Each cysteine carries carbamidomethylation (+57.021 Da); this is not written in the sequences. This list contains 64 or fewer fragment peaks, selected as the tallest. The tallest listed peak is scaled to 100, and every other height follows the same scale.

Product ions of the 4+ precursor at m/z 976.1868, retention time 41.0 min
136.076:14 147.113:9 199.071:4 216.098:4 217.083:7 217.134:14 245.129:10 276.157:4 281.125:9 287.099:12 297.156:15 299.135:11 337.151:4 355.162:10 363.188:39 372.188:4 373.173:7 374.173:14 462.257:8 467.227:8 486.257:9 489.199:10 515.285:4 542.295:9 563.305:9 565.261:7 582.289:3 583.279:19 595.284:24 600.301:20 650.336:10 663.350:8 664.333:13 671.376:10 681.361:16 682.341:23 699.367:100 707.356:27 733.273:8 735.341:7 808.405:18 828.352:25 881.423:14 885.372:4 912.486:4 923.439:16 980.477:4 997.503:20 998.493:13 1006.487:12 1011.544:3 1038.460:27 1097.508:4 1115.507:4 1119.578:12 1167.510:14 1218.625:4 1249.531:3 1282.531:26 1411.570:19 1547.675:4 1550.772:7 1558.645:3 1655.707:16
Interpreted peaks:
m/z 147.113: y1
m/z 276.157: y2
m/z 363.188: y3
m/z 462.257: y4
m/z 563.305: y5
m/z 650.336: y6
m/z 707.356: y7
m/z 808.405: y8
m/z 923.439: y9
m/z 1038.460: y10
m/z 1167.510: y11
m/z 1282.531: y12
m/z 1411.570: y13
m/z 1558.645: y14
m/z 1655.707: y15
m/z 828.352: y15^2
m/z 885.372: y16^2
m/z 373.173: b4
m/z 486.257: b5
m/z 600.301: b6
m/z 699.367: b7
m/z 997.503: b10
m/z 355.162: b4-H2O
m/z 582.289: b6-H2O
m/z 583.279: b6-NH3
m/z 681.361: b7-H2O
m/z 682.341: b7-NH3
m/z 980.477: b10-NH3
m/z 671.376: a7
m/z 199.071: internal-DT-H2O
m/z 216.098: internal-QS
m/z 217.083: internal-DT
m/z 217.134: internal-PF-CO
m/z 245.129: internal-PF
m/z 281.125: internal-PSN-H2O
m/z 297.156: internal-PAQ
m/z 299.135: internal-PSN
m/z 374.173: internal-PFE
m/z 467.227: internal-PSNPA
m/z 489.199: internal-PFED
m/z 595.284: internal-PSNPAQ
m/z 733.273: internal-PFEDED
m/z 136.076: Y immonium
Interpretation: PSSTLNVPSNPAQSAQSQSSYNPFEDEDDTGSTVSEK selected as M+1
ID confidence: 0.90
Modified residues: none
Theoretical neutral mass: 3899.7093 Da
Bond coverage: 21 of 36
Source protein: Protein kinase C and casein kinase substrate in neurons protein 2 (PACSIN2, Q9UNF0)
Residues: 341-377
Observed mass: 3900.718 Da (M+1 peak)

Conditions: The material is from Homo sapiens. Cleavage enzyme: trypsin. The spectra were recorded with HCD fragmentation.